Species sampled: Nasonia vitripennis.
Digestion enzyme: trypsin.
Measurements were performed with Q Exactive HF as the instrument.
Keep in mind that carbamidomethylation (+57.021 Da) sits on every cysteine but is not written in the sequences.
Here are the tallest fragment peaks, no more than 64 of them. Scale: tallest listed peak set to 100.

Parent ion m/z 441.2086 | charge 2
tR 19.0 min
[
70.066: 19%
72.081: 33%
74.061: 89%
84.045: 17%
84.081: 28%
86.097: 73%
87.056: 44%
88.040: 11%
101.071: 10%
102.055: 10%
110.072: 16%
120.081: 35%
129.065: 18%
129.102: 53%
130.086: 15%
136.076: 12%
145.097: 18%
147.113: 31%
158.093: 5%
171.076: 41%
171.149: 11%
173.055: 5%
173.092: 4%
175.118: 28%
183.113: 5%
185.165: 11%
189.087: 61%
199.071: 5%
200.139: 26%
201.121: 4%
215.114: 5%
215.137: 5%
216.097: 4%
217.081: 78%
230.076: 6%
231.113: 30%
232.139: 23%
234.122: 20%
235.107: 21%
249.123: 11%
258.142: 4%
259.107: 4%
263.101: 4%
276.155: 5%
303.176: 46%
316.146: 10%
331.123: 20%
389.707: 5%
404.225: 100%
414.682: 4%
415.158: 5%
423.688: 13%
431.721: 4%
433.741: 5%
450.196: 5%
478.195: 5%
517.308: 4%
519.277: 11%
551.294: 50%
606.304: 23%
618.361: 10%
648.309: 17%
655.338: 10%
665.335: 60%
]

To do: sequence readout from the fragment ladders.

The precursor ion (m/z 441.2086, charge 2+) has a neutral mass of 880.403 Da.

y ladder (C-terminus first), start = water + proton (19.018):
y1 175.118: +156.100 = R
y2 232.139: +57.021 = G
y3 303.176: +71.037 = A
y4 404.225: +101.049 = T
y5 551.294: +147.069 = F
y6 665.335: +114.041 = N
From the last y ion up to MH+: 216.07 = a gap that fits D + T, or E + S (order open)

Starting from a proton (1.007), the b series reads from the N-terminus:
b2 217.081: +216.074 = a gap that fits D + T, or E + S (order open)
b3 331.123: +114.042 = N
b4 478.195: +147.072 = F

Putting the steps together: (216.074 Da)NFTAGR. This is not a full sequence.

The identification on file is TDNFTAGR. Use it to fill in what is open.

216.074: TD, 216.075 by calculation
Total: 880.404 Da calculated, 880.403 Da from the precursor.

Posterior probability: 99%
Ions assigned:
mz,ion
74.061,a(1)
87.056,imm. N
88.040,imm. D
101.071,internal-AG-28
120.081,imm. F
129.065,internal-AG
145.097,internal-TA-28
158.093,y(1)-17
173.092,internal-TA
175.118,y(1)
189.087,a(2)
199.071,b(2)-18
215.114,y(2)-17
217.081,b(2)
230.076,internal-DN
231.113,internal-FT-18
232.139,y(2)
249.123,internal-FT
276.155,y(5)^2+
303.176,y(3)
331.123,b(3)
404.225,y(4)
450.196,a(4)
478.195,b(4)
551.294,y(5)
648.309,y(6)-17
665.335,y(6)